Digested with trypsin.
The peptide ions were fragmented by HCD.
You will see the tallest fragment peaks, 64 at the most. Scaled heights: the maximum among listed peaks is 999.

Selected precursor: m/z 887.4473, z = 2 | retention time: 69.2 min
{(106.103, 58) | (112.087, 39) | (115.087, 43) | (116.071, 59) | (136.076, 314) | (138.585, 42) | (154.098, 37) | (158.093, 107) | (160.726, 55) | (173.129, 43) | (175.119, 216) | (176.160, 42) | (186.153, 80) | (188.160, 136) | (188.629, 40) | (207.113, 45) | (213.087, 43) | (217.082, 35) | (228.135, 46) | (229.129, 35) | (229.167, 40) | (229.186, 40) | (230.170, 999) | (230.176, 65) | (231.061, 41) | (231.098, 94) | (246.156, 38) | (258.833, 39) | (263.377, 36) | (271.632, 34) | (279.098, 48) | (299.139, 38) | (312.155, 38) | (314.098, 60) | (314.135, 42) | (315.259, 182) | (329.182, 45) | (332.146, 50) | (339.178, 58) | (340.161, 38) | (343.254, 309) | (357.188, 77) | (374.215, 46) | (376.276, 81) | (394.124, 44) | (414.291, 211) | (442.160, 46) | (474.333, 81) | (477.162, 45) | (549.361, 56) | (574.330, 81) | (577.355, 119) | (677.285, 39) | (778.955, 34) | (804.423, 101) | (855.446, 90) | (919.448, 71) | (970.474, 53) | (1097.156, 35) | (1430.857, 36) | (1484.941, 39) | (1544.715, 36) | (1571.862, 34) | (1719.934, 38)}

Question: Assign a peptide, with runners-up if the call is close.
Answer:
1) [TMT6plex]-IAYYDDTETVQAR 99%

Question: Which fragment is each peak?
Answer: imm. R-NH3 at 112.09 | imm. Y at 136.08 | y1-NH3 at 158.09 | y1 at 175.12 | y2-NH3 at 229.13 | whole tag at 230.17 | y2 at 246.16 | internal TET-H2O at 314.14 | a1 at 315.26 | internal TVQ at 329.18 | internal TET at 332.15 | b1 at 343.25 | y3-NH3 at 357.19 | y3 at 374.22 | internal YDD at 394.12 | b2 at 414.29 | internal YYD at 442.16 | a3 at 549.36 | y5 at 574.33 | b3 at 577.36 | y7 at 804.42 | b5 at 855.45 | y8 at 919.45 | b6 at 970.47

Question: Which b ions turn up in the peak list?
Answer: b1, b2, b3, b5 and b6.

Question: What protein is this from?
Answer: Pre-mRNA-splicing factor syf1 homolog (fand, A1Z9G2), residues 466 to 478.